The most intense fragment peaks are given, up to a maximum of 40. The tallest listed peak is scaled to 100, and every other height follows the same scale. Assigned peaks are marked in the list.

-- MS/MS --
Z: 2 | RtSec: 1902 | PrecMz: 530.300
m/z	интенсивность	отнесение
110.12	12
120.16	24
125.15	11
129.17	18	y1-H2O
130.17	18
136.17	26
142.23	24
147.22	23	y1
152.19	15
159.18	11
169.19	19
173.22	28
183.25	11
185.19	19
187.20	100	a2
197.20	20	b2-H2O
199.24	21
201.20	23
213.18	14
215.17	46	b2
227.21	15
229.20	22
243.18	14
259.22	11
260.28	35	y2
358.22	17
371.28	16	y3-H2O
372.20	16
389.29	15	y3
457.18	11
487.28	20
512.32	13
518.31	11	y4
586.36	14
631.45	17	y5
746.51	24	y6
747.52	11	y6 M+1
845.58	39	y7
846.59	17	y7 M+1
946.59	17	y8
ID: LTVDLEEIK
Assignment confidence: almost certain
Chemical formula: C47H82N10O17
Explained intensity: 49%
Cleavages seen: 8 of 8
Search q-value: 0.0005
Protein match: Pseudouridine-metabolizing bifunctional protein C1861.05 (LOC412233, A0A7M7MQ33)
Location: 560-568
Organism: Apis mellifera
Order not shown by the fragments: none

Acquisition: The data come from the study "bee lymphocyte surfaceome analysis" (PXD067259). Taxonomy: Apis mellifera. Recorded for this sample: material: hemocytes; extract: cell-surface tryptic shaving peptides. Digestion enzyme: trypsin. Instrument: Orbitrap Exploris 240; fragmentation: HCD. The fragment scans are low resolution (about ±0.5 m/z).